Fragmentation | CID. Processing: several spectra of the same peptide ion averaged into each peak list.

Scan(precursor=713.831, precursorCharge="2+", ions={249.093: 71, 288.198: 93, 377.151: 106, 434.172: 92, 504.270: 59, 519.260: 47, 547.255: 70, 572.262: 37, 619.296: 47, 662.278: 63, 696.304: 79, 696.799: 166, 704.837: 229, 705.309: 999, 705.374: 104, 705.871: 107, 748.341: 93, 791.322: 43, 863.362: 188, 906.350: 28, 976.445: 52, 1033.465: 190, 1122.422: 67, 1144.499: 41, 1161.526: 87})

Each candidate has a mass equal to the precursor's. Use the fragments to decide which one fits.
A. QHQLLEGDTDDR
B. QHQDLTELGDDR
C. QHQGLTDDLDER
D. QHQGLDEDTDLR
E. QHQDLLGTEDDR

Selected: D, QHQGLDEDTDLR. Ion types: b and y; matched: 2 for A, 2 for B, 4 for C, 8 for D and 2 for E.

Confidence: near certain
Interpreted peaks: prec-NH3 2+ = 705.309 | y9 = 1033.465 | y7 = 863.362 | b3-NH3 = 377.151 | y6 = 748.341 | y2 = 288.198 | b4-NH3 = 434.172 | y10 = 1161.526 | b2-NH3 = 249.093 | b5-NH3 = 547.255 | b10-NH3 = 1122.422 | b6-NH3 = 662.278 | y4 = 504.270 | y8 = 976.445 | y5 = 619.296 | b7-NH3 = 791.322 | y10-NH3 = 1144.499 | y10-H2O 2+ = 572.262 | b8-NH3 = 906.350